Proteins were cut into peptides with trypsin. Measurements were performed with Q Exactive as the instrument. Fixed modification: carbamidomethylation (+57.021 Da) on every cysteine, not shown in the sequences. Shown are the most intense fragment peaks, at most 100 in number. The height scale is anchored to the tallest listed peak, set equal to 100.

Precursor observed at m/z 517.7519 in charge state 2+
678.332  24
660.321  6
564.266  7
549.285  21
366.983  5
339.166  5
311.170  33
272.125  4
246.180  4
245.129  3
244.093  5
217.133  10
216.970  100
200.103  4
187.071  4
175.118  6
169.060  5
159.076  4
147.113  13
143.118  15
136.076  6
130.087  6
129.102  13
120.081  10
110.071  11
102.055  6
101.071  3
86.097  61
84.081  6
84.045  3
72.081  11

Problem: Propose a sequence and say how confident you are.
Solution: EGGIESSEVK
P(correct): 0.99

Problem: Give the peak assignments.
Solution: y1 (147.113), y2 (246.180), y5 (549.285), y6 (678.332), b2 (187.071), b3 (244.093), y1-H2O (129.102), y1-NH3 (130.087), y6-H2O (660.321), b2-H2O (169.060), b4-H2O (339.166), a1 (102.055), a2 (159.076), V immonium (72.081), E-H2O immonium (84.045), K-NH3 immonium (84.081), L/I immonium (86.097)

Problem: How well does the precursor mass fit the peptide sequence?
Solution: Expected m/z 517.7537; deviation -3.4 ppm.

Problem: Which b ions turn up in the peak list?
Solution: b2 and b3.